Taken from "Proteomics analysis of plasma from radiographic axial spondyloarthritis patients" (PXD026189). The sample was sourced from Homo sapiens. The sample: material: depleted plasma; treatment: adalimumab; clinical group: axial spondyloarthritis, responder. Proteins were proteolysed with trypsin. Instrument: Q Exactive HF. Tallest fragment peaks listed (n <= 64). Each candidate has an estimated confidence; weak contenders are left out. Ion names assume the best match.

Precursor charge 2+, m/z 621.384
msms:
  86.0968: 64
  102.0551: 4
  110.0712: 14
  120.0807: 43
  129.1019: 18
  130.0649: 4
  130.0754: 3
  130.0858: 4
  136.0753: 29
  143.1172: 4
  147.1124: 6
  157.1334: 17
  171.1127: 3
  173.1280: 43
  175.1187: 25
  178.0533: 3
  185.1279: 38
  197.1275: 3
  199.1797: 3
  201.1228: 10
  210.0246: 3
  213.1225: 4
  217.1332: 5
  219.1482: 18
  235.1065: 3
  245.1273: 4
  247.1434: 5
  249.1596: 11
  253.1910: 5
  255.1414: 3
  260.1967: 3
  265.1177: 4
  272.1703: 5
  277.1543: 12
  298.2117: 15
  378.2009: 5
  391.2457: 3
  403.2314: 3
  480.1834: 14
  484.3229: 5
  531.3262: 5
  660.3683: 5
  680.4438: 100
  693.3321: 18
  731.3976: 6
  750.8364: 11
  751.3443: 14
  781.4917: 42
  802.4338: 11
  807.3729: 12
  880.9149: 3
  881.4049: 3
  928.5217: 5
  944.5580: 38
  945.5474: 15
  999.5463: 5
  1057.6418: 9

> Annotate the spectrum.
* 175.1187 = y(1) +R
* 272.1703 = y(2) +P
* 484.3229 = y(4) +VL
* 680.4438 = y(6) +PV
* 781.4917 = y(7) +T
* 391.2457 = y(7) 2+
* 944.5580 = y(8) +Y
* 1057.6418 = y(9) +L
* 185.1279 = b(2) +LA
* 298.2117 = b(3) +L
* 255.1414 = y(2)-NH3
* 157.1334 = a(2)
* 197.1275 = PV internal
* 249.1596 = LY-CO internal
* 265.1177 = YT internal
* 277.1543 = LY internal
* 378.2009 = LYT internal
* 86.0968 = L/I immonium
* 136.0753 = Y immonium

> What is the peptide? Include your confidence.
LALYTPVVLPR
Est. probability: 0.99